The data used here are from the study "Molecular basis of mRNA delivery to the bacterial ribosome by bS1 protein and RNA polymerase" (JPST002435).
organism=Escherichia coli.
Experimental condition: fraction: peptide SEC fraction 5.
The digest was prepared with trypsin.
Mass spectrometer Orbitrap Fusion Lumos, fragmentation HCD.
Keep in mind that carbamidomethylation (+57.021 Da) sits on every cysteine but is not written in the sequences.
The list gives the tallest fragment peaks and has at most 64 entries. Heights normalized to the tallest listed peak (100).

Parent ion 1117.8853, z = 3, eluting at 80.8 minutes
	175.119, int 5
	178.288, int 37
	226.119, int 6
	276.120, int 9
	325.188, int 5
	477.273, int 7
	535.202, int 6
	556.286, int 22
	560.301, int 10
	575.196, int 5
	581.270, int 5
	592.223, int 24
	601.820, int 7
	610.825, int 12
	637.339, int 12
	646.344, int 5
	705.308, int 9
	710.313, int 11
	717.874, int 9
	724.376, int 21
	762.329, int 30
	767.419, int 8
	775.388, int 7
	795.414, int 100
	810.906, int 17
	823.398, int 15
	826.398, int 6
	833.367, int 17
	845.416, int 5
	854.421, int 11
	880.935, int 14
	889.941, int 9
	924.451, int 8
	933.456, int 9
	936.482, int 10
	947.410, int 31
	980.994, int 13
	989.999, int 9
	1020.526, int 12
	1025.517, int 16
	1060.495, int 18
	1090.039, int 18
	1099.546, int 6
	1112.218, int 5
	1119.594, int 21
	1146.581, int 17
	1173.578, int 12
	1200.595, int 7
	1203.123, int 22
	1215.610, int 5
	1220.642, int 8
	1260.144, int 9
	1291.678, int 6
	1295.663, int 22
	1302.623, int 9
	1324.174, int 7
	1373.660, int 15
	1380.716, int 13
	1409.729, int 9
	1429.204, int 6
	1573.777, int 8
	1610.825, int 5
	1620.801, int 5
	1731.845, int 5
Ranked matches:
1) RAAGEAPAAPQVTAE(me)DASASLAELLNAGLGGSDNE(me), probability 80%
2) RAAGEAPAAPQVTAED(me)ASASLAELLNAGLGGSDNE(me), probability 5%
Too few site-determining ions to place the modification firmly.
Protein: DNA-directed RNA polymerase subunit beta' (rpoC, P0A8T8) | Protein positions: 1373-1407 | Protein's organism: Escherichia coli | Observed mass: 3350.634 Da
Peak annotations (best match): 795.414 = b9; 947.410 = y10; 762.329 = y8; 592.223 = y6; 1295.663 = b27²⁺; 556.286 = b6; 1203.123 = b25²⁺; 1119.594 = b12; 724.376 = b8; 1090.039 = b23²⁺; 1060.495 = y11; 833.367 = y9; 1146.581 = b24²⁺; 810.906 = b17²⁺; 1025.517 = b22²⁺; 1373.660 = y14; 880.935 = b19-H2O²⁺; 1380.716 = b29²⁺; 980.994 = b21-H2O²⁺; 637.339 = b14-H2O²⁺; 1173.578 = y12; 610.825 = b13²⁺; 1020.526 = b11; 854.421 = b18²⁺; 560.301 = b12²⁺; 933.456 = b20²⁺; 705.308 = y7; 889.941 = b19²⁺; 1260.144 = b26²⁺; 717.874 = b15²⁺; 989.999 = b21²⁺; 1302.623 = y13; 276.120 = y2; 924.451 = b20-H2O²⁺; 1220.642 = b13; 1573.777 = y16; 767.419 = a9; 601.820 = b13-H2O²⁺; 775.388 = b16²⁺; 1324.174 = b28²⁺; 535.202 = y5; 1291.678 = b14; 226.119 = int(PQ); 646.344 = b14²⁺; 845.416 = b18-H2O²⁺; 325.188 = int(PQV); 575.196 = y6-NH3; 1620.801 = b17; 1731.845 = y18; 1112.218 = parent-NH3³⁺